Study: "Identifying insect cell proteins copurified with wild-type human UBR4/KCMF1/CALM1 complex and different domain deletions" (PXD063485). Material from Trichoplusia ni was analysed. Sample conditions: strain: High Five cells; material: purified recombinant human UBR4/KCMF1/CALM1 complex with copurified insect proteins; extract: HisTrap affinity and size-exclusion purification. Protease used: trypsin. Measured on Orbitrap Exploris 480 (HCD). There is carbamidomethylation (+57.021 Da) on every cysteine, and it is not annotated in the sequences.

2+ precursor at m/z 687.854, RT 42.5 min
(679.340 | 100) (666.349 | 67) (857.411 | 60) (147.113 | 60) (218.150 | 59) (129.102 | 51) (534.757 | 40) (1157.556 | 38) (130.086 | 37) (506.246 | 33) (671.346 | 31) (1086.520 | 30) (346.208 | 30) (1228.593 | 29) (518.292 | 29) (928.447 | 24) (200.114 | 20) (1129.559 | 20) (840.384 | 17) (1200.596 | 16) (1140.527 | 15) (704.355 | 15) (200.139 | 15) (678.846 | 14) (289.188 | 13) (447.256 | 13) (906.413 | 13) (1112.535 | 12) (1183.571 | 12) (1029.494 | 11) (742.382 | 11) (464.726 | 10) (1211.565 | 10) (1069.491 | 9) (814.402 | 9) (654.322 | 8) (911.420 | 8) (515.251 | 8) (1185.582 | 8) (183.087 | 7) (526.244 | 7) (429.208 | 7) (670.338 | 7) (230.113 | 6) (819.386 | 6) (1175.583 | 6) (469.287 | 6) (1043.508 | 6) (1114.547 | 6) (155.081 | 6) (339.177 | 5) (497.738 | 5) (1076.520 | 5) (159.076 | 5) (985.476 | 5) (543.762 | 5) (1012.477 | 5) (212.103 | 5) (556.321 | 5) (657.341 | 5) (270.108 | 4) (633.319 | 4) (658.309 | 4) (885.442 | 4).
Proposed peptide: [+43.0058]-RVGLSDADATGAAK, fairly high, 90%
Modified residues: carbamylation on the N-terminus; Elemental formula: C55H95N19O22; Explained intensity: 85%; Bond coverage: 12 of 13; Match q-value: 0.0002; Observed mass: 1373.693 Da; Stretches of unproven order: G3-L4
Assignments: 147.113 y1, 218.150 y2, 289.188 y3, 346.208 y4, 447.256 y5, 518.292 y6, 633.319 y7, 704.355 y8, 819.386 y9, 906.413 y10, 1076.520 y12, 1175.583 y13, 200.114 b1, 469.287 b4, 556.321 b5, 671.346 b6, 742.382 b7, 857.411 b8, 429.208 b8++, 928.447 b9, 464.726 b9++, 1029.494 b10, 515.251 b10++, 1086.520 b11, 543.762 b11++, 1157.556 b12, 1228.593 b13, 129.102 y1-H2O, 130.086 y1-NH3, 200.139 y2-H2O, 339.177 b3-NH3, 654.322 b6-NH3, 840.384 b8-NH3, 911.420 b9-NH3, 1012.477 b10-NH3, 506.246 b10-H2O++, 1069.491 b11-NH3, 534.757 b11-H2O++, 1140.527 b12-NH3, 1211.565 b13-NH3, 1129.559 a12, 1200.596 a13, 678.846 prec-H2O++, 679.340 prec-NH3++, 159.076 internal-TG, 212.103 internal-ATG-H2O, 230.113 internal-ATG